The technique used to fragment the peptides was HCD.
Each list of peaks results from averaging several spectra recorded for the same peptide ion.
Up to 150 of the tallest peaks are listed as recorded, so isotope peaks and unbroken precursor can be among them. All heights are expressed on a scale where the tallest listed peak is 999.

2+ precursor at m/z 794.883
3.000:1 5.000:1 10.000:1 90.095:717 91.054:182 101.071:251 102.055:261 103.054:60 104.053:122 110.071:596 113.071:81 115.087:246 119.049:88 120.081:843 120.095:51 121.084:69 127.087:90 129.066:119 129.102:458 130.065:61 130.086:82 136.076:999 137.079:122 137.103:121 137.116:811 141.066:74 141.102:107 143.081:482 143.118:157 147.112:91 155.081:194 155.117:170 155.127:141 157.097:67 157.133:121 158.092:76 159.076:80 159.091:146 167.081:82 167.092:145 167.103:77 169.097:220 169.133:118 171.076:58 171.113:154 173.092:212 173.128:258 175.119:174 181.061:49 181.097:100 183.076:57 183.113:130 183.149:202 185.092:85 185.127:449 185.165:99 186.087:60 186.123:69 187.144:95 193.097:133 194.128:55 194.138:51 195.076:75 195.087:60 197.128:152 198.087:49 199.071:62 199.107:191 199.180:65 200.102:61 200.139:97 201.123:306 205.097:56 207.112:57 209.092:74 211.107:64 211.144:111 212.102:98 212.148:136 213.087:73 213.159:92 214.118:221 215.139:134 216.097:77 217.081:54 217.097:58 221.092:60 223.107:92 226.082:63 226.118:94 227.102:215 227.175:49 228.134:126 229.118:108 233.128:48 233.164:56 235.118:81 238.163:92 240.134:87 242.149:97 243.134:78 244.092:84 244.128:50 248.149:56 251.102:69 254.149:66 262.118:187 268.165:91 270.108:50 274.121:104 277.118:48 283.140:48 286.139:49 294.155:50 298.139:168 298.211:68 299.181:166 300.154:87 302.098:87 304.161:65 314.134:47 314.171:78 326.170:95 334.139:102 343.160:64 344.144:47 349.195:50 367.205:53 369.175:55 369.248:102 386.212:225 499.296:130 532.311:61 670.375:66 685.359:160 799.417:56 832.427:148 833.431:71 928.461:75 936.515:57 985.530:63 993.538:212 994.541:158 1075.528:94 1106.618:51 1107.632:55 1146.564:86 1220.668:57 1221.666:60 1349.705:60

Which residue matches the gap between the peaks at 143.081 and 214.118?
The separation is 71.037, consistent with alanine (A) at residue mass 71.037.

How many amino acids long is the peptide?
It has 16 residues.

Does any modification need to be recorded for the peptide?
Reportable modification: yes; a heavy SILAC label on K16.

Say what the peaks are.
155.127	y1 +K[+8.0142]
212.148	y2 +G
299.181	y3 +S
386.212	y4 +S
499.296	y5 +L
685.359	y7 +GE
832.427	y8 +F
143.081	b2 +AA
214.118	b3 +A
343.160	b4 +E
137.116	y1-H2O
194.138	y2-H2O
115.087	a2
186.123	a3
102.055	immonium E
120.081	immonium F
121.084	immonium F M+1
833.431	y8 M+1

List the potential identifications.
AAAEADDIFGELSSGK[+8.0142]
Assignment confidence: high

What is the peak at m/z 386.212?
mz=386.212; ion=y4; description=the last 4 residues (SSGK), charge 1+

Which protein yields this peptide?
Tol-Pal system protein TolA (tolA, P19934), residues 290 to 305.

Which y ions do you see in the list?
y1, y2, y3, y4, y5, y7 and y8.